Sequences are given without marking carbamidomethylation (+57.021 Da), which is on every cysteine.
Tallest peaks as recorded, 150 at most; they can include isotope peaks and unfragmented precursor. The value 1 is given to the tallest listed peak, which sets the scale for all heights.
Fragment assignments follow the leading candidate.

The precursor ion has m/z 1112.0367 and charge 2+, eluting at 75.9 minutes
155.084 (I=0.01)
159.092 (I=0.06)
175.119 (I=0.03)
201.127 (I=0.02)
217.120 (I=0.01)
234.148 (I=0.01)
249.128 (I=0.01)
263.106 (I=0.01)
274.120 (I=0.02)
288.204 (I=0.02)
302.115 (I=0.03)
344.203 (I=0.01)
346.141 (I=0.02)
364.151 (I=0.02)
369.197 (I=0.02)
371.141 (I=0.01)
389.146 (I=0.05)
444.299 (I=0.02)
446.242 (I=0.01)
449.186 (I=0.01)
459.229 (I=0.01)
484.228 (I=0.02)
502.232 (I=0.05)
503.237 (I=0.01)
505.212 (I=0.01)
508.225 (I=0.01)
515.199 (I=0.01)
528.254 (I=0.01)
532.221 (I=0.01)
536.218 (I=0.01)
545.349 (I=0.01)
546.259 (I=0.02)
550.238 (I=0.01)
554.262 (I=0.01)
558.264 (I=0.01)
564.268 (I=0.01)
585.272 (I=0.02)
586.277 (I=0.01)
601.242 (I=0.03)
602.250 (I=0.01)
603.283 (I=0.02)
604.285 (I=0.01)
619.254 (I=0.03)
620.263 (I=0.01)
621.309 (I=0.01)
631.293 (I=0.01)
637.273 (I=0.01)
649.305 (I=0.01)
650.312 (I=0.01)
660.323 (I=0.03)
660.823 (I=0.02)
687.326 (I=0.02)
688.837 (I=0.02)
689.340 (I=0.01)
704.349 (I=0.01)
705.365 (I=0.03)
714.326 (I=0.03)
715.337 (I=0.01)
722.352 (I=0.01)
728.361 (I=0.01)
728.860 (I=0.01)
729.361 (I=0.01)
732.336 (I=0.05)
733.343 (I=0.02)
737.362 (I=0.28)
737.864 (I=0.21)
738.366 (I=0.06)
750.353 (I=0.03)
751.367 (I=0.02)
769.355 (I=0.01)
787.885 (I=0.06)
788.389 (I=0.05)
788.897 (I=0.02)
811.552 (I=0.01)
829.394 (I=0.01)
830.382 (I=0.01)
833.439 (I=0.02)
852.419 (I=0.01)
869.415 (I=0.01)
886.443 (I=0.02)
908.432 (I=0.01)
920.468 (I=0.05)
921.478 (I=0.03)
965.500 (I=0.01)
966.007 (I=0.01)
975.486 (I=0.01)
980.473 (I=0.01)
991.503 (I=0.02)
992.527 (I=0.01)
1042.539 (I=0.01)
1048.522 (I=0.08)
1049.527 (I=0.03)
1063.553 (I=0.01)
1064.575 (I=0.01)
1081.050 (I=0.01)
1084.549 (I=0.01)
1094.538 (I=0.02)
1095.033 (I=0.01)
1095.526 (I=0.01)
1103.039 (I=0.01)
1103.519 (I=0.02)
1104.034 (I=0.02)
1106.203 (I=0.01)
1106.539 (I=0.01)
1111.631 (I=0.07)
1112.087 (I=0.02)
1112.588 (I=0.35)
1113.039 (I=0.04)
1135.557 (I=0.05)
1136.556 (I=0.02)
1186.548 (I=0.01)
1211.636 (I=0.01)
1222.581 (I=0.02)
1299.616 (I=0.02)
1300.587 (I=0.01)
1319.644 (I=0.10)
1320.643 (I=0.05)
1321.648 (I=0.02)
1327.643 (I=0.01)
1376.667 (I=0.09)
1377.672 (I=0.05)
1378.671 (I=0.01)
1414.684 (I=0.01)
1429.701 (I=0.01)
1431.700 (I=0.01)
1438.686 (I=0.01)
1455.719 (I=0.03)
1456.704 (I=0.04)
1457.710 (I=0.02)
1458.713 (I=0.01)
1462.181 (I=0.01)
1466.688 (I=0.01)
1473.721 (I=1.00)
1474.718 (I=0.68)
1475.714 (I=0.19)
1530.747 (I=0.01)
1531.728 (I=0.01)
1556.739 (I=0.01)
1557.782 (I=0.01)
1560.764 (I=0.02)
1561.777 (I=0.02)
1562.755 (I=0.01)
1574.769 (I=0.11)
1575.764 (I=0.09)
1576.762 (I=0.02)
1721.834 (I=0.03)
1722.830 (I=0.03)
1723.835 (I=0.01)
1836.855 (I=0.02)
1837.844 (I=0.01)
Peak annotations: [(175.119, "y1"), (288.204, "y2"), (444.299, "y4"), (545.349, "y5"), (705.365, "y6"), (833.439, "y7"), (920.468, "y8"), (991.503, "y9"), (1048.522, "y10"), (1135.557, "y11"), (1222.581, "y12"), (1319.644, "y13"), (660.323, "y13^2"), (1376.667, "y14"), (688.837, "y14^2"), (1473.721, "y15"), (737.362, "y15^2"), (1574.769, "y16"), (787.885, "y16^2"), (1721.834, "y17"), (1836.855, "y18"), (201.127, "b2"), (502.232, "b4"), (649.305, "b5"), (750.353, "b6"), (603.283, "y12-NH3^2"), (1455.719, "y15-H2O"), (1456.704, "y15-NH3"), (728.361, "y15-H2O^2"), (728.860, "y15-NH3^2"), (1556.739, "y16-H2O"), (852.419, "y17-H2O^2"), (369.197, "b3-H2O"), (484.228, "b4-H2O"), (631.293, "b5-H2O"), (732.336, "b6-H2O"), (829.394, "b7-H2O"), (621.309, "a5"), (722.352, "a6"), (1103.039, "parent-H2O^2"), (1103.519, "parent-NH3^2"), (155.084, "int. PG"), (263.106, "int. DF"), (274.120, "int. SW"), (302.115, "int. WD"), (346.141, "int. DFT-H2O"), (364.151, "int. DFT"), (389.146, "int. SWD"), (449.186, "int. WDF"), (536.218, "int. SWDF"), (159.092, "imm(W)"), (503.237, "b4 isotope"), (650.312, "b5 isotope"), (660.823, "y13^2 isotope"), (689.340, "y14^2 isotope"), (729.361, "y15-NH3^2 isotope"), (733.343, "b6-H2O isotope"), (737.864, "y15^2 isotope"), (738.366, "y15^2 2nd isotope"), (788.389, "y16^2 isotope"), (788.897, "y16^2 2nd isotope"), (921.478, "y8 isotope"), (1049.527, "y10 isotope"), (1136.556, "y11 isotope"), (1320.643, "y13 isotope"), (1321.648, "y13 2nd isotope"), (1377.672, "y14 isotope"), (1378.671, "y14 2nd isotope"), (1457.710, "y15-NH3 isotope"), (1458.713, "y15-NH3 2nd isotope"), (1474.718, "y15 isotope"), (1475.714, "y15 2nd isotope"), (1575.764, "y16 isotope"), (1576.762, "y16 2nd isotope"), (1722.830, "y17 isotope"), (1723.835, "y17 2nd isotope"), (1837.844, "y18 isotope")]
Peptide: LSWDFTPGPSSGASQCTGVLR
Confidence in the match: firm
Also possible: none
Modifications: only the fixed ones; Formula: C96H147N27O32S; Calculated mass: 2222.0426 Da; Precursor mass error: +7.3 ppm; Explained intensity: 77%; Protein's organism: Homo sapiens; Order taken from the database: L1-S2, G18-V19

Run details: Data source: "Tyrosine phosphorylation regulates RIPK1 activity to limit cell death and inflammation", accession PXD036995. Organism(s): Homo sapiens. Sample conditions: strain: HEK293T; material: cells; genotype: overexpression of Flag-tagged human RIPK1; treatment: anti-Flag pull-down of Flag-RIPK1; extract: anti-Flag immunoprecipitate, in-gel tryptic digest. The digest was prepared with trypsin. Spectra from Orbitrap Fusion, fragmentation method HCD.